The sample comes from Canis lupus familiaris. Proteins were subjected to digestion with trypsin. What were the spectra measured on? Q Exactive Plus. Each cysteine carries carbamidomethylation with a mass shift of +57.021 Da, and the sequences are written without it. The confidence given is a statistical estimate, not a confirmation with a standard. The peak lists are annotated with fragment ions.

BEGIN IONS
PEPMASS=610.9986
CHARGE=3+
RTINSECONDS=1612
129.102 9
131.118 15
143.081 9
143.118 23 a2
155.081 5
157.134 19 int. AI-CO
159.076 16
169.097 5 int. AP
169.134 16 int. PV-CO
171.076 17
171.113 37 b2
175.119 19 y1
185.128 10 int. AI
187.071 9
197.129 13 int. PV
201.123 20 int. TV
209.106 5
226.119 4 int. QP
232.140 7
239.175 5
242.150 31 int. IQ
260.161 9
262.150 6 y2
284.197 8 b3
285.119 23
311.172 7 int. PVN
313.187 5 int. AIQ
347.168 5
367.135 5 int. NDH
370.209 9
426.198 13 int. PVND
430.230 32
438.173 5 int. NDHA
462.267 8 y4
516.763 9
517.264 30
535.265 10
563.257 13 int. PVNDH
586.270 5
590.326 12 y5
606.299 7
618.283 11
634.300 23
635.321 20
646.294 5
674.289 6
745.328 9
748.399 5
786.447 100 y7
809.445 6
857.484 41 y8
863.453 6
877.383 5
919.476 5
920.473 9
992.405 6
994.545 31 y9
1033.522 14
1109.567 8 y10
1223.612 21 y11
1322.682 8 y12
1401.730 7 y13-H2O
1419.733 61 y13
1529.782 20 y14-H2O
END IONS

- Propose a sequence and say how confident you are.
  VAIQPVNDHAPVQTVSR
Conf.: 0.99

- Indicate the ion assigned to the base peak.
  m/z 786.447 is assigned as y7, that is, the last 7 residues (PVQTVSR), charge 1+.

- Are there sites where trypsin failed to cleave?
  Count: 0.

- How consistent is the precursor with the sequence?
  The calculated m/z is 610.9989, so the error is -0.4 ppm.